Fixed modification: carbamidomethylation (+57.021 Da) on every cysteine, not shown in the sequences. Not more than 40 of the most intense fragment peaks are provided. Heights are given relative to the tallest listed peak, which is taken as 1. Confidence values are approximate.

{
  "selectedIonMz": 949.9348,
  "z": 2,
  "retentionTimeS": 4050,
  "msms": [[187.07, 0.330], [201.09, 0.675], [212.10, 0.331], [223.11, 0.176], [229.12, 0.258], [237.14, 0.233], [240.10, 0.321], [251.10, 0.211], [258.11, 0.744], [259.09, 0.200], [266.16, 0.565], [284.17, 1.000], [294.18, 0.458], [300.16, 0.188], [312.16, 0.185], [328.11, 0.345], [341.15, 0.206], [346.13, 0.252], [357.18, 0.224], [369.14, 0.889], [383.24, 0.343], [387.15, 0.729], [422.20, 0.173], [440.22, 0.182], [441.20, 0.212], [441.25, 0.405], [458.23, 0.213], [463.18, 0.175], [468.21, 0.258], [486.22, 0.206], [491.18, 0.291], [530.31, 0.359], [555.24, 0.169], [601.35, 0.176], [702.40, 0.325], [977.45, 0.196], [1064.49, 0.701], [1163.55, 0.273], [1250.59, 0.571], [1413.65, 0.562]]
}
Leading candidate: EGAEVYSVSCDTAFVHK 0.99
PTMs: only the fixed ones; Elemental formula: C82H123N21O29S; Calculated mass: 1897.8516 Da; Precursor mass error: +1.8 ppm; Matched intensity: 75%; Neutral mass: 1897.855 Da
Peak labels: 187.07 is b(2), 201.09 is AE internal, 223.11 is YS-CO internal, 229.12 is EV internal, 237.14 is VH internal, 240.10 is b(3)-H2O, 251.10 is YS internal, 258.11 is b(3), 266.16 is y(2)-H2O, 284.17 is y(2), 300.16 is AEV internal, 357.18 is GAEV internal, 369.14 is b(4)-H2O, 383.24 is y(3), 387.15 is b(4), 458.23 is a(5), 468.21 is b(5)-H2O, 486.22 is b(5), 530.31 is y(4), 601.35 is y(5), 702.40 is y(6), 977.45 is y(8), 1064.49 is y(9), 1163.55 is y(10), 1250.59 is y(11), 1413.65 is y(12)

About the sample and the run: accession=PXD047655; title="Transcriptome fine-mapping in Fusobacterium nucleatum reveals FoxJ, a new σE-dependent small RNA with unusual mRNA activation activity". Sampled organism(s): Fusobacterium nucleatum subsp. nucleatum ATCC 23726. Conditions of this sample: strain: ATCC 23726; material: cells; genome: NZ_CP028109.1. Digestion of the proteins employed trypsin. Spectra from Orbitrap Fusion, fragmentation method HCD.